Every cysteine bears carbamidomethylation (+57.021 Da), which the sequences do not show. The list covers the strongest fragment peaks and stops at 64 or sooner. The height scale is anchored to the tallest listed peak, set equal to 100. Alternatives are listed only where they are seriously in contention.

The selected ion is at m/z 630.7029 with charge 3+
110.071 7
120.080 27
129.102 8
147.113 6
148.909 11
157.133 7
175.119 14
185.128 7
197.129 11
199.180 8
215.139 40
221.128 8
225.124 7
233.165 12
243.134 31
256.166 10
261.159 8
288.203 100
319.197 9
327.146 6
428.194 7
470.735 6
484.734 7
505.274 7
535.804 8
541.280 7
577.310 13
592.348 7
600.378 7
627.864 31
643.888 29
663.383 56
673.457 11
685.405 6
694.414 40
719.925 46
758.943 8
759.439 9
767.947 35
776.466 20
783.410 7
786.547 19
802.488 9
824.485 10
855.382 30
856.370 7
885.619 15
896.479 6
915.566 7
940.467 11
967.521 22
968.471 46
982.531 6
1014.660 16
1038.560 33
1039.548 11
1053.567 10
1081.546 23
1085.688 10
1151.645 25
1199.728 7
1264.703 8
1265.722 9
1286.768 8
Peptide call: ELIFTSNAEVIKILTAK (99%)
Chemical formula: C87H148N20O26
Calculated mass: 1889.0874 Da
Precursor error: -0.3 ppm
Share of listed intensity explained: 34%
Bond coverage: 12 of 16
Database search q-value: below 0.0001
Measured neutral mass: 1889.087 Da
Residues whose order the peaks leave open: E1-L2, K12-L14, T15-A16
Ion assignments: [(694.414, "y13²⁺"), (215.139, "a2"), (767.947, "y14²⁺"), (243.134, "b2"), (643.888, "y12²⁺"), (120.080, "imm F"), (786.547, "y7"), (1014.660, "y9"), (885.619, "y8"), (673.457, "y6"), (1085.688, "y10"), (824.485, "y15²⁺"), (759.439, "y14-NH3²⁺"), (319.197, "y3"), (1286.768, "y12"), (758.943, "y14-H2O²⁺"), (129.102, "y1-H2O"), (225.124, "b2-H2O"), (1199.728, "y11"), (600.378, "y11²⁺"), (147.113, "y1"), (685.405, "y13-H2O²⁺")]

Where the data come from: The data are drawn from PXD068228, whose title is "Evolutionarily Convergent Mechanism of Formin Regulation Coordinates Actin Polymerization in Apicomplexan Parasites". Sample organism: Toxoplasma gondii ME49. Sample details: strain: ME49; extract: in-gel tryptic digest. Proteolysis was carried out with trypsin. The measurements were made on Orbitrap Eclipse.